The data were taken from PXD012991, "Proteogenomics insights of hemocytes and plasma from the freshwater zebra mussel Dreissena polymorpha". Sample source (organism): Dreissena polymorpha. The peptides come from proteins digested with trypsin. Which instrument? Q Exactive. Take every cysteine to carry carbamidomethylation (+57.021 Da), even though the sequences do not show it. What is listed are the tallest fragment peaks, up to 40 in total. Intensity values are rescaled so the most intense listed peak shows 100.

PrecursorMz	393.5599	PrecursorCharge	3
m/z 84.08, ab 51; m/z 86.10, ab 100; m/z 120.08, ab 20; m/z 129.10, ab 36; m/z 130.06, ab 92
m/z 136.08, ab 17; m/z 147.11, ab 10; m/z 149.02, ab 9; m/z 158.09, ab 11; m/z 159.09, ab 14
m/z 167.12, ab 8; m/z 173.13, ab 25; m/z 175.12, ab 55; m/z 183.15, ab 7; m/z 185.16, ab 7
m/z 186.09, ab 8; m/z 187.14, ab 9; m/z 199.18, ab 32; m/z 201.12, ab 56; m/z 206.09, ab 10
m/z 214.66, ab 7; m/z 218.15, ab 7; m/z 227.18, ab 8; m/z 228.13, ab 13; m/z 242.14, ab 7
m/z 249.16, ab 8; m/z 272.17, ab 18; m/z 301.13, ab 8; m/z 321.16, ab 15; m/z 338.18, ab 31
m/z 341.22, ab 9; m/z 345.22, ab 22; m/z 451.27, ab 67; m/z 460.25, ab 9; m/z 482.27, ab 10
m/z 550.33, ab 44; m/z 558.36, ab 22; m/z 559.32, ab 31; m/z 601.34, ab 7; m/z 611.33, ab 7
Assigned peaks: 175.12 (y1 +R), 338.18 (y2 +Y), 451.27 (y3 +L), 550.33 (y4 +V), 158.09 (y1-NH3), 321.16 (y2-NH3), 611.33 (b5-H2O), 84.08 (Imm-K-NH3), 86.10 (Imm-L/I), 136.08 (Imm-Y), 159.09 (Imm-W)
Top hit: KVNWTVLYR
Posterior probability: 0.99
Could also be: none
Calculated mass: 1177.6608 Da; Error: -2.5 ppm; Matched intensity: 44%; Cleavages seen: 4 of 8; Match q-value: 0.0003; From protein: Large ribosomal subunit protein eL24 (DPMN_055315, A0A9D4CQJ4); Position in protein: 48-56; Organism: Dreissena polymorpha; Residues the ladder does not order: K1-T5